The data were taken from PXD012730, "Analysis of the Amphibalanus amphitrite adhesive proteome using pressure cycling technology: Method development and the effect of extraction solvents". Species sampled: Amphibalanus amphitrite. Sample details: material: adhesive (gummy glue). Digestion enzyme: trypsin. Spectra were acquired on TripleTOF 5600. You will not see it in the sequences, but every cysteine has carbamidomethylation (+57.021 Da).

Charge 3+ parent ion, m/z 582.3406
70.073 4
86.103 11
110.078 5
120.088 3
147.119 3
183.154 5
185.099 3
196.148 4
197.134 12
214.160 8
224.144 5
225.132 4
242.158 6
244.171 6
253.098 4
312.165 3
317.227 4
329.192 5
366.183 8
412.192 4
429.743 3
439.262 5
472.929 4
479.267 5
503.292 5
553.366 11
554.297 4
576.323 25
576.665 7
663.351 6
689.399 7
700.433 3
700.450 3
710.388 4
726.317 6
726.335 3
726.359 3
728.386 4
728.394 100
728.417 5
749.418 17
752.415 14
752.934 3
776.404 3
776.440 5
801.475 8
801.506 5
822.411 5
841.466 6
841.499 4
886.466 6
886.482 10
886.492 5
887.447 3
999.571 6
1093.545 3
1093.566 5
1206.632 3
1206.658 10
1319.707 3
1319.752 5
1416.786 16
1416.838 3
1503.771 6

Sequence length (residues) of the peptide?
16 residues.

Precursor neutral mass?
The calculation (m/z − 1.00728) × 3 returns 1744.000 Da.

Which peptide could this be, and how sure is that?
QLSPILDHIPQGEGIK
Confidence in the match: 0.99

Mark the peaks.
y1 at 147.119, a2 at 214.160, b2-H2O at 224.144, b2-NH3 at 225.132, b2 at 242.158, DH internal at 253.098, b3-NH3 at 312.165, y3 at 317.227, b3 at 329.192, LDH internal at 366.183, PQGE internal at 412.192, PILD internal at 439.262, y13+++ at 472.929, ILDH internal at 479.267, y5 at 503.292, p-H2O+++ at 576.323, p-NH3+++ at 576.665, PILDHI internal at 689.399, y7-H2O at 710.388, y7 at 728.394, b7-H2O at 749.418, y14++ at 752.415, y8 at 841.466, b8-H2O at 886.482, b8-NH3 at 887.447, b9-H2O at 999.571, y10 at 1093.566, y11 at 1206.658, y12 at 1319.752, y13 at 1416.786, y14 at 1503.771